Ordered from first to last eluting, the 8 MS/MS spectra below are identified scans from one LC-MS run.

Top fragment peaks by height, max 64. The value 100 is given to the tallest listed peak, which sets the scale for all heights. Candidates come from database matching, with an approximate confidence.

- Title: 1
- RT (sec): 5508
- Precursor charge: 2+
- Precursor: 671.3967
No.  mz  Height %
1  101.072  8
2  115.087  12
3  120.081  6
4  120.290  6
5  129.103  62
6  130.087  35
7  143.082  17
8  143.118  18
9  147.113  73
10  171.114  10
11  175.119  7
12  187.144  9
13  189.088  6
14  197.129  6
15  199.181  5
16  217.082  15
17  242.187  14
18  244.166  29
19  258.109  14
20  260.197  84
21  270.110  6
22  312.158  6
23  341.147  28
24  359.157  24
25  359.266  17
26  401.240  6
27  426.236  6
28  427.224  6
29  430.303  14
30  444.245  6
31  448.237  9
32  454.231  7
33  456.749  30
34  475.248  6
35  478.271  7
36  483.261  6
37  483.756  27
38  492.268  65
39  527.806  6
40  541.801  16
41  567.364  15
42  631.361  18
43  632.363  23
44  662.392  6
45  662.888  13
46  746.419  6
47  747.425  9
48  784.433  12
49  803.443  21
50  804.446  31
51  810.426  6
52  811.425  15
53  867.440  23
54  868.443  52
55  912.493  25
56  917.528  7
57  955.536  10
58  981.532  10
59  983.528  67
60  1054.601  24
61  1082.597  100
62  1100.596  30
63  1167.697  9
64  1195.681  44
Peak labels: y1+ +K at 147.113 | y2+ +L at 260.197 | y3+ +V at 359.266 | y4+ +A at 430.303 | b2+ +GI at 171.114 | b7+ at 784.433 | b8+ +Q at 912.493 | b8++ at 456.749 | b9+ +A at 983.528 | b9++ at 492.268 | b10+ +V at 1082.597 | b10++ at 541.801 | b11+ +L at 1195.681 | y1-H2O+ at 129.103 | y1-NH3+ at 130.087 | y2-H2O+ at 242.187 | b8-NH3++ at 448.237 | b9-H2O++ at 483.261 | b9-NH3++ at 483.756 | a2+ at 143.118 | a3+ at 244.166 | a9+ at 955.536 | a10+ at 1054.601 | p-H2O++ at 662.392 | p-NH3++ at 662.888 | imm(Q) at 101.072
What it could be:
* GITRENLQAVLK - almost certain

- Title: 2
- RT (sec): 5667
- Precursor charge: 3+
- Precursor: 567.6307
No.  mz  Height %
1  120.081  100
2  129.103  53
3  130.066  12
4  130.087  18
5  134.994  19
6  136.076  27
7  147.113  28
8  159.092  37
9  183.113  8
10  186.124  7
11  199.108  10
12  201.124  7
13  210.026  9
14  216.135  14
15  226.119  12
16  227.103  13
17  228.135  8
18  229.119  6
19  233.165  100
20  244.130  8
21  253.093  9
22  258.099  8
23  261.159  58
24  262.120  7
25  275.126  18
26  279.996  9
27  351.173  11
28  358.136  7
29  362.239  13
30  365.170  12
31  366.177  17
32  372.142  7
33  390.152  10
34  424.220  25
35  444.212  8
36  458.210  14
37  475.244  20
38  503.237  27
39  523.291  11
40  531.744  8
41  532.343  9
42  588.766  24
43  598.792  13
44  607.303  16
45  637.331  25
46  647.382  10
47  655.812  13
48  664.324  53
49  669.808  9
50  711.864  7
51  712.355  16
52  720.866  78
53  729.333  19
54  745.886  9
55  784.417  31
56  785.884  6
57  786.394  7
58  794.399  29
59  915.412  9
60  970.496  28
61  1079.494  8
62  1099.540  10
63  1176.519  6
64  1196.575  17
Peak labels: y1+ +K at 147.113 | y3+ +SK at 362.239 | y5+ +AV at 532.343 | y6+ +D at 647.382 | y7+ +H at 784.417 | y8+ +W at 970.496 | y9+ +E at 1099.540 | y10++ +N at 607.303 | y11++ +N at 664.324 | y12++ +I at 720.866 | y13++ +F at 794.399 | b2+ +LF at 261.159 | y1-H2O+ at 129.103 | y1-NH3+ at 130.087 | y10-NH3+ at 1196.575 | y10-NH3++ at 598.792 | y11-NH3++ at 655.812 | y12-H2O++ at 711.864 | y12-NH3++ at 712.355 | y13-NH3++ at 785.884 | a2+ at 233.165 | internal SK at 216.135 | internal IN at 228.135 | internal HD at 253.093 | internal NNE at 358.136 | imm(F) at 120.081 | imm(W) at 159.092
What it could be:
* LFINNEWHDAVSKK - almost certain
Probable second peptide in the scan: LDHHPEWFNVYNK, charge 3, m/z 566.94; its peaks: b2+ at 229.119 | b3+ at 366.177 | y3+ at 424.220 | b4+ at 503.237 | y5+ at 637.331 | b6+ at 729.333 | b7+ at 915.412 | b9+ at 1176.519

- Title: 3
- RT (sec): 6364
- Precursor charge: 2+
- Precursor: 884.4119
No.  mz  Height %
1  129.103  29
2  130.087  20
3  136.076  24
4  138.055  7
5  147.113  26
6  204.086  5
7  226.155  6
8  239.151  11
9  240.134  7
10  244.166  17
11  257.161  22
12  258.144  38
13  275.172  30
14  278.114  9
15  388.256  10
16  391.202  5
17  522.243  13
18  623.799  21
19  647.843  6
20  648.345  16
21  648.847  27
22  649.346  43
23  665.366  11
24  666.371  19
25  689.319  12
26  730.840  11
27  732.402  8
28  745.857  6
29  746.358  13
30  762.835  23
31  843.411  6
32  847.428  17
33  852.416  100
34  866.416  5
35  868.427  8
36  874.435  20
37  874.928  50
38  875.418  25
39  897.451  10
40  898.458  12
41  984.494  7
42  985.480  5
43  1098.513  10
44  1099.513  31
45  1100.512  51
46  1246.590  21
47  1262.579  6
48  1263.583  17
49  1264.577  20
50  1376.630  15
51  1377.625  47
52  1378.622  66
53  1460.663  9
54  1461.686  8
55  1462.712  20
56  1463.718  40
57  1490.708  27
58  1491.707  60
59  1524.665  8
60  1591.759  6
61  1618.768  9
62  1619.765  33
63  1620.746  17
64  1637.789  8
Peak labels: y1+ +K at 147.113 | y2+ +P at 244.166 | y3+ +M(ox) at 391.202 | y4+ +M at 522.243 | b6+ at 732.402 | b7+ +D at 847.428 | b10+ +FHD at 1246.590 | b10++ at 623.799 | b11+ +M at 1377.625 | b11++ at 689.319 | b12+ +M(ox) at 1524.665 | b12++ at 762.835 | y1-H2O+ at 129.103 | y1-NH3+ at 130.087 | y2-H2O+ at 226.155 | b2-NH3+ at 239.151 | b12-CH4SO+ at 1460.663 | p-CH4SO++ at 852.416 | p-H2O++ at 875.418 | b11+ iso1 at 1378.622
What it could be:
* RVFITDDFHDMM(ox)PK - highly likely

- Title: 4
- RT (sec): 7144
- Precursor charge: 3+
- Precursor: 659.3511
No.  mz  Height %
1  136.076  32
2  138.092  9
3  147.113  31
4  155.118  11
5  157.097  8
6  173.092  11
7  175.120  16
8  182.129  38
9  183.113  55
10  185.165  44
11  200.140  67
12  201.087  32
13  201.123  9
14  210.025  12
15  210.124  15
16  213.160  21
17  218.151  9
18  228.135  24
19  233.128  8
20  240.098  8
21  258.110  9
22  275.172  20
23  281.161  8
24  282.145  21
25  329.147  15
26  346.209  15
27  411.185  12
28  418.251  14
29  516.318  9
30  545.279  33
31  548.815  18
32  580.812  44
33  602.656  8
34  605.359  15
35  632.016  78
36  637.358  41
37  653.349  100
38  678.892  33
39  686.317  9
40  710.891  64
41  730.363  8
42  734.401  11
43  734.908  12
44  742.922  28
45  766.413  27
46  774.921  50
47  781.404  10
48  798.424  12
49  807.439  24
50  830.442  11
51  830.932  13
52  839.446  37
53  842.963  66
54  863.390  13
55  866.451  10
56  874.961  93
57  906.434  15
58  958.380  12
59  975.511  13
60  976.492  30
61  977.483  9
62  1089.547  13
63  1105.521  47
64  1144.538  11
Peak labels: y1+ +K at 147.113 | y2+ +A at 218.151 | y3+ +G at 275.172 | y3++ at 138.092 | y4+ +A at 346.209 | y6+ +GL at 516.318 | y12++ at 580.812 | y13++ +L at 637.358 | y14++ +F at 710.891 | y15++ +Q at 774.921 | y16++ +E at 839.446 | y17++ +A at 874.961 | b2+ +QV at 228.135 | y2-NH3+ at 201.123 | y12-CH4SO++ at 548.815 | y13-CH4SO++ at 605.359 | y14-CH4SO++ at 678.892 | y15-CH4SO++ at 742.922 | y15-NH3++ at 766.413 | y16-CH4SO++ at 807.439 | y16-H2O++ at 830.442 | y16-NH3++ at 830.932 | y17-CH4SO++ at 842.963 | y17-NH3++ at 866.451 | b2-H2O+ at 210.124 | b3-H2O+ at 281.161 | b3-NH3+ at 282.145 | b4-NH3+ at 411.185 | b6-NH3+ at 686.317 | a2+ at 200.140 | p-H2O+++ at 653.349 | internal AE-CO at 173.092 | internal AE at 201.087 | internal EQ-H2O at 240.098 | internal EQ at 258.110 | internal AEQ at 329.147
What it could be:
* QVAEQFLNM(ox)RGGLGLAGAK - almost certain

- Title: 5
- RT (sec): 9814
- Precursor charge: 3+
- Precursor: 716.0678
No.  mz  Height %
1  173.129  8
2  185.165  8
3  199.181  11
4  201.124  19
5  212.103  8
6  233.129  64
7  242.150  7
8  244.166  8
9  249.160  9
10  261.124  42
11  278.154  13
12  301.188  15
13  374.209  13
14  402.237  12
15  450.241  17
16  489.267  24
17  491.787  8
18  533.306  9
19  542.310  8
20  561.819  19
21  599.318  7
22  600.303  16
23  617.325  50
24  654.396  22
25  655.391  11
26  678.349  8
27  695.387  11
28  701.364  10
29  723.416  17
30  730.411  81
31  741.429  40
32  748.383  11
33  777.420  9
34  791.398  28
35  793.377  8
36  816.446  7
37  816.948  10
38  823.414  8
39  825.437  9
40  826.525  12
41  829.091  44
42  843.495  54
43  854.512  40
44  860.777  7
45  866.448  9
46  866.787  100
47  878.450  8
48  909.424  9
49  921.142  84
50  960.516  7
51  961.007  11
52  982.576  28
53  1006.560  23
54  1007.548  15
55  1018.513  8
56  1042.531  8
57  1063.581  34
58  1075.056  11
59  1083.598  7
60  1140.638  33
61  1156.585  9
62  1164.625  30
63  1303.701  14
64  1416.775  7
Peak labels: y2+ +PK at 244.166 | y3+ +G at 301.188 | y4+ +T at 402.237 | y5+ +S at 489.267 | y6+ +Q at 617.325 | y7+ +I at 730.411 | y8+ +L at 843.495 | y9+ +Y at 1006.560 | y10+ +G at 1063.581 | y11+ +T at 1164.625 | b6+ at 654.396 | b7+ +S at 741.429 | b8+ +I at 854.512 | b9+ +Q at 982.576 | b9++ at 491.787 | b10++ +T at 542.310 | b11+ +G at 1140.638 | b12+ +Y at 1303.701 | b13+ +L at 1416.775 | y6-H2O+ at 599.318 | y6-NH3+ at 600.303 | b7-H2O+ at 723.416 | b10-H2O++ at 533.306 | b11-H2O++ at 561.819 | a2+ at 201.124 | internal IQ at 242.150
What it could be:
* DLVRAVSIQTGYLIQSTGPK - almost certain

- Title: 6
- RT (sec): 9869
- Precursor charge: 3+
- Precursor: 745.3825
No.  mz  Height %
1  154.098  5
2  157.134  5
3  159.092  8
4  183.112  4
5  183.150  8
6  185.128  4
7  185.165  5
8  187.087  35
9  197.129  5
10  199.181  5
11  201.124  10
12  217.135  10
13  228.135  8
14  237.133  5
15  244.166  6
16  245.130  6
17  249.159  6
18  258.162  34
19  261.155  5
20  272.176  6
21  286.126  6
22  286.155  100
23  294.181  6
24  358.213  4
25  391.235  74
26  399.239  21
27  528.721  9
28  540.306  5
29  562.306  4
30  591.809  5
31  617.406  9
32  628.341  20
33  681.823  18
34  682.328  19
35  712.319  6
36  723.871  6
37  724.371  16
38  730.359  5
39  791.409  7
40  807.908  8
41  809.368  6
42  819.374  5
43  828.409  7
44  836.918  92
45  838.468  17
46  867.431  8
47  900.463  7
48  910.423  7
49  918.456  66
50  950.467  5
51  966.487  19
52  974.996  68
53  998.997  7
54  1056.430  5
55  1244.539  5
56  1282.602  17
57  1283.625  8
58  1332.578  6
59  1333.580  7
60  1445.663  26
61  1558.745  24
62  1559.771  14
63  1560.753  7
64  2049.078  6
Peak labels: y2+ +FK at 294.181 | y3+ +P at 391.235 | y5+ +LL at 617.406 | y13++ at 723.871 | y15++ +PE at 836.918 | y16++ +Y at 918.456 | y17++ +I at 974.996 | b2+ +VW at 286.155 | b3+ +I at 399.239 | b4+ +Y at 562.306 | b14++ at 809.368 | y14-NH3+ at 1558.745 | y15-NH3++ at 828.409 | y17-NH3++ at 966.487 | a2+ at 258.162 | internal PF-CO at 217.135 | internal PF at 245.130 | internal LPF at 358.213 | imm(W) at 159.092
What it could be:
* VWIYPEGTRNDNGDLLPFK - highly likely

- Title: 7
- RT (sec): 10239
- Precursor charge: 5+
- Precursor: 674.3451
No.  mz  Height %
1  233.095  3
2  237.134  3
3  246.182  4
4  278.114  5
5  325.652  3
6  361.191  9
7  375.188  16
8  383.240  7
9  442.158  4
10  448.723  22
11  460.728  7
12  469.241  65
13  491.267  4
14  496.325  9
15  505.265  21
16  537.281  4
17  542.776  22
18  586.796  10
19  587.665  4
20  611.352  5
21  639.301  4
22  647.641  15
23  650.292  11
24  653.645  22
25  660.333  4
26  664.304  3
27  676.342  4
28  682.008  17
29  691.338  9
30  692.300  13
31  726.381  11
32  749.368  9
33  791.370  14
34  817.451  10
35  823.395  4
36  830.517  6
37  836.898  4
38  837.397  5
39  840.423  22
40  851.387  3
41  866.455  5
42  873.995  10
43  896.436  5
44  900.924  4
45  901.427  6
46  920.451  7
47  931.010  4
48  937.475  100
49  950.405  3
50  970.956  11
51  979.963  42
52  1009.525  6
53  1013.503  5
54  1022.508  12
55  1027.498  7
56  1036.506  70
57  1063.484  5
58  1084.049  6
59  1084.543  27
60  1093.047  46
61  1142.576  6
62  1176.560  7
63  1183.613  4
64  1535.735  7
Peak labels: y2+ +VK at 246.182 | y3+ +H at 383.240 | y4+ +L at 496.325 | y5+ +D at 611.352 | y6+ +D at 726.381 | y7+ +N at 840.423 | y8+ +P at 937.475 | y8++ at 469.241 | y9+ +F at 1084.543 | y9++ at 542.776 | y10+ +V at 1183.613 | b6++ at 325.652 | b7+ +V at 749.368 | b7++ at 375.188 | b8+ +F at 896.436 | b8++ at 448.723 | b9+ +I at 1009.525 | b9++ at 505.265 | b10++ +Y at 586.796 | b11++ +F at 660.333 | b13+ +TD at 1535.735 | b14++ +H at 836.898 | b16++ +GA at 900.924 | b18++ +TG at 979.963 | b18+++ at 653.645 | b19++ +I at 1036.506 | b19+++ at 691.338 | b20++ +L at 1093.047 | b21++ +V at 1142.576 | y7-NH3+ at 823.395 | y8-NH3+ at 920.451 | y8-NH3++ at 460.728 | b18-H2O++ at 970.956 | b19-H2O++ at 1027.498 | b20-H2O++ at 1084.049 | internal HV at 237.134 | internal PNDD at 442.158 | internal PNDDLH at 692.300 | b14++ iso1 at 837.397 | b16++ iso1 at 901.427
What it could be:
* SGPRDHVFIYFTDHGATGILVFPNDDLHVK - almost certain

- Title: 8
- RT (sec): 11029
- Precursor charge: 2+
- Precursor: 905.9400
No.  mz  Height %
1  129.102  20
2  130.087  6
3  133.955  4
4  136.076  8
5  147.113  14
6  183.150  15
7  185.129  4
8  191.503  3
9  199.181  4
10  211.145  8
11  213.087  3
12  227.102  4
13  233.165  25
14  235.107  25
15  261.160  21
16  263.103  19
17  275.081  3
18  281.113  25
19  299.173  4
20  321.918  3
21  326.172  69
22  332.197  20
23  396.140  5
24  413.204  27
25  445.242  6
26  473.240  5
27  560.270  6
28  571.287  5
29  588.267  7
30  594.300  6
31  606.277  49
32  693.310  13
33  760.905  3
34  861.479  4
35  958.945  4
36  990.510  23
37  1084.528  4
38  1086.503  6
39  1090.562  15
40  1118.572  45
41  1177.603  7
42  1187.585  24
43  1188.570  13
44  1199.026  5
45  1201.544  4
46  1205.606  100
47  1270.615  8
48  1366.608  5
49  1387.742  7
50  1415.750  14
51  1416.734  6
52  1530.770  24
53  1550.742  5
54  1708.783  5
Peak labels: y2+ +FD at 281.113 | y3+ +D at 396.140 | y5+ +PL at 606.277 | y6+ +S at 693.310 | y12+ at 1366.608 | y14+ +AL at 1550.742 | b2+ +FL at 261.160 | b3+ +A at 332.197 | b7+ at 861.479 | b8+ +E at 990.510 | b10+ +GA at 1118.572 | b11+ +S at 1205.606 | b13+ +PL at 1415.750 | b14+ +D at 1530.770 | y2-H2O+ at 263.103 | y5-H2O+ at 588.267 | b11-H2O+ at 1187.585 | b11-NH3+ at 1188.570 | b11-H2O++ at 594.300 | a2+ at 233.165 | a11+ at 1177.603 | a13+ at 1387.742 | internal PL-CO at 183.150 | internal LA at 185.129 | internal PL at 211.145 | internal PLD at 326.172 | internal SPLD at 413.204 | internal PLDF at 473.240
What it could be:
* FLALMREEGASPLDFD - almost certain

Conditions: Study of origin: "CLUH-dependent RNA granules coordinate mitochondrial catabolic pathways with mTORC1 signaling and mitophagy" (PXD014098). The sample was prepared from Mus musculus. The study asks how the mRNA-binding protein CLUH organises mitochondrial metabolism in liver cells in response to nutrients. Label-free proteomics compared primary hepatocytes from liver-specific Cluh knockout mice and wild-type littermates, under basal glucose-rich medium and after 2 h of HBSS starvation. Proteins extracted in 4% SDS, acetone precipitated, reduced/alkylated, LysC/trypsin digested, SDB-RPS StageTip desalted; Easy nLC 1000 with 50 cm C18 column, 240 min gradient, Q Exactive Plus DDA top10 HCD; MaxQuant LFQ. Conditions of this sample: material: primary hepatocytes; genotype: liver-specific Cluh knockout. Enzymatic digestion was performed using trypsin. The peptide ions were fragmented by HCD.